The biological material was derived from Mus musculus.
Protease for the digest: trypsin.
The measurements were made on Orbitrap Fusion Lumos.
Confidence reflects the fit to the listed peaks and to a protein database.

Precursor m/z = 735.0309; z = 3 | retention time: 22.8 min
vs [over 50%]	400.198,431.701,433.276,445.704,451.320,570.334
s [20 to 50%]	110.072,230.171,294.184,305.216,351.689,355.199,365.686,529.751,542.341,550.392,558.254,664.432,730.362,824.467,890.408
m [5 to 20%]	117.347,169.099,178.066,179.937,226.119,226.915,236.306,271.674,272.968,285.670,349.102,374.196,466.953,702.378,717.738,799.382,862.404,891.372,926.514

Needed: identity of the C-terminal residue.
It is lysine (K).

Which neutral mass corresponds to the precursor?
(m/z − 1.00728) × 3 = 2202.071 Da.

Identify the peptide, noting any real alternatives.
[+304.2071]-QHC[+57.0215]C[+57.0215]PAGYTC[+57.0215]NVK[+304.2071]
P(correct): 99%
Alternative assignments: none close

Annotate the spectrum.
110.072: imm H
169.099: PA internal
226.119: PAG internal
285.670: b(2)++
305.216: intact tag
365.686: b(3)++
433.276: b(1)
445.704: b(4)++
451.320: y(1)
529.751: b(6)++
542.341: a(2)
550.392: y(2)
558.254: b(7)++
570.334: b(2)
664.432: y(3)
702.378: a(3)
730.362: b(3)
824.467: y(4)
862.404: a(4)
890.408: b(4)

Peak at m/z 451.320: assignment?
m/z 451.320 = y(1); the last residue (K), charge 1+.